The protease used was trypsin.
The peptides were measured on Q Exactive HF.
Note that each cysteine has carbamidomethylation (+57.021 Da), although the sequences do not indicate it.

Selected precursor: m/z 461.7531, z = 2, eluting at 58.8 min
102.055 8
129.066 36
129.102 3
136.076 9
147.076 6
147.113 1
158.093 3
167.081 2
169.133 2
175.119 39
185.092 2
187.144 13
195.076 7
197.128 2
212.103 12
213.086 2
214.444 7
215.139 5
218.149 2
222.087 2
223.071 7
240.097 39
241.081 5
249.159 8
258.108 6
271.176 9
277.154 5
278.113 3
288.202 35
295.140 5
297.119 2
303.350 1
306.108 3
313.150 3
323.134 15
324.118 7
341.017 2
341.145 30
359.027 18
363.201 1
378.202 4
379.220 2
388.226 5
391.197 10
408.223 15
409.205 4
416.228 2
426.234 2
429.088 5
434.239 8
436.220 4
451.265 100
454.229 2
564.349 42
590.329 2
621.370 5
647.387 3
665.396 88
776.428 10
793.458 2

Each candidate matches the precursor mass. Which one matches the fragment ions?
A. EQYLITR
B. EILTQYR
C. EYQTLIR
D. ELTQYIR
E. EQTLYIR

E, EQTLYIR.

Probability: 99%
Ion assignments:
y1	175.119
y2	288.202
y3	451.265
y4	564.349
y5	665.396
y6	793.458
b2	258.108
y1-NH3	158.093
y2-NH3	271.176
y3-NH3	434.239
y5-H2O	647.387
y6-NH3	776.428
y6-H2O++	388.226
b2-H2O	240.097
b2-NH3	241.081
b3-H2O	341.145
b4-H2O	454.229
a1	102.055
internal TL-CO	187.144
internal TL-H2O	197.128
internal TL	215.139
internal LY-CO	249.159
internal LY	277.154
internal TLY	378.202
immonium Y	136.076